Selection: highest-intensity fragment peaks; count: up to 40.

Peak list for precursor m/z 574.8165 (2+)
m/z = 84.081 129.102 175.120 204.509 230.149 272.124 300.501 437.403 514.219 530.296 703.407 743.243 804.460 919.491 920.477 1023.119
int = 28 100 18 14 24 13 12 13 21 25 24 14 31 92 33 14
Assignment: TKDTTIINSR
Probability correct: 0.90
Share of listed intensity explained: 46%
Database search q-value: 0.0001
Protein's organism: Bacillus atrophaeus
Precursor neutral mass: 1147.618 Da
Fragment annotation: 84.081 imm. K-NH3, 175.120 y1, 230.149 b2, 703.407 y6, 804.460 y7, 919.491 y8

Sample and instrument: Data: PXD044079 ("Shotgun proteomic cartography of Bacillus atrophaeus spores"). Organism of origin: Bacillus atrophaeus ATCC 9372. The sample: strain: ATCC 9372; material: spores; extract: SDS-PAGE single band, trypsin digest. Peptides were generated by digestion with trypsin. The mass spectrometer used for acquisition was Q Exactive HF.